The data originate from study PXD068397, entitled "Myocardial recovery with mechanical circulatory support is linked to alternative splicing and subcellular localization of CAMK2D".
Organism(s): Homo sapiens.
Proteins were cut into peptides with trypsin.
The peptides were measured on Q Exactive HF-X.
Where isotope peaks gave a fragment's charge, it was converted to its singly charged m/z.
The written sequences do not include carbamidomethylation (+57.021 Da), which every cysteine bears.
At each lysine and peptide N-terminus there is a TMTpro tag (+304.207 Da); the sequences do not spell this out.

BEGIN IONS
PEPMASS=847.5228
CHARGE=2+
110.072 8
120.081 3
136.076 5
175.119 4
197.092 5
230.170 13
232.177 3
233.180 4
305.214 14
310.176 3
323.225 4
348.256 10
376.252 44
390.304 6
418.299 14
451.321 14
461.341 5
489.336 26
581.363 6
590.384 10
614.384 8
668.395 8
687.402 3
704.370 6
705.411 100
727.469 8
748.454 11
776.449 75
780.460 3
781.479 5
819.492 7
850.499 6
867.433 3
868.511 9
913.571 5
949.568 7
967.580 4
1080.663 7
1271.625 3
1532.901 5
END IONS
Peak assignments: {"y(1)": 451.321, "y(2)": 614.384, "y(3)": 727.469, "y(5)": 913.571, "b(1)": 418.299, "b(2)": 581.363, "b(3)": 668.395, "b(4)": 781.479, "b(5)": 868.511, "b(6)": 967.580, "b(7)": 1080.663, "b(5)-H2O": 850.499, "b(6)-H2O": 949.568, "a(1)": 390.304, "Y immonium": 136.076, "whole tag": 305.214}
Match: LYSLSVLYK - 99%
Mods: only the fixed ones
Share of listed intensity explained: 26%
Backbone bonds with an ion: 8 of 8
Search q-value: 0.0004
From protein: Synaptobrevin homolog YKT6 (YKT6, O15498)
Location: 3-11
Taxon: Homo sapiens
Measured neutral mass: 1693.031 Da
Stretches of unproven order: none